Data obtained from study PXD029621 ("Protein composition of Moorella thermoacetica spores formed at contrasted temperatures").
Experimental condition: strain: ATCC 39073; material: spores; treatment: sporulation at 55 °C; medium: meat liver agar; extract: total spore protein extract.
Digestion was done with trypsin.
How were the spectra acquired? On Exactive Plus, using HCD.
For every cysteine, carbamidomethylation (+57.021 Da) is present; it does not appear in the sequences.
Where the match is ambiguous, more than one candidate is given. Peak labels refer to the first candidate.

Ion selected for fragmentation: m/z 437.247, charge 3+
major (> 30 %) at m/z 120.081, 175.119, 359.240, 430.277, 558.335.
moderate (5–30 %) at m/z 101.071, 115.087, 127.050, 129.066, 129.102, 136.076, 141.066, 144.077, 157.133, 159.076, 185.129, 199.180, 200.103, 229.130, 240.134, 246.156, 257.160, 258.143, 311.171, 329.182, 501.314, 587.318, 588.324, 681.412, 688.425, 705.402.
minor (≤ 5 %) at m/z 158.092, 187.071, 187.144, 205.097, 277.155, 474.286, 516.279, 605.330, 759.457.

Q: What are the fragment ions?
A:
m/z 175.12: y1+ +R
m/z 246.16: y2+ +A
m/z 359.24: y3+ +L
m/z 430.28: y4+ +A
m/z 501.31: y5+ +A
m/z 558.34: y6+ +G
m/z 705.40: y7+ +F
m/z 258.14: b2+ +EK
m/z 605.33: b5+ +LYA
m/z 158.09: y1-NH3+
m/z 229.13: y2-NH3+
m/z 240.13: b2-H2O+
m/z 516.28: b4-H2O+
m/z 587.32: b5-H2O+
m/z 101.07: internal GA-CO
m/z 129.07: internal GA
m/z 157.13: internal AL-CO
m/z 185.13: internal AL
m/z 200.10: internal GAA
m/z 205.10: internal FG
m/z 277.16: internal LY
m/z 120.08: imm(F)
m/z 136.08: imm(Y)

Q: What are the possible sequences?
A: EKLYAFGAALAR, probability 99%

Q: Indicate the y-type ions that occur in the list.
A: y1, y2, y3, y4, y5, y6 and y7.

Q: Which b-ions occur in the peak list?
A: b2 and b5.

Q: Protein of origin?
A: Extradiol ring-cleavage dioxygenase, class III enzyme, subunit B (Moth_2295, Q2RG57), residues 157 to 168.

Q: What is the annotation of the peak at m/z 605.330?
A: The peak at m/z 605.330 belongs to b5+, i.e. the first 5 residues (EKLYA), charge 1+.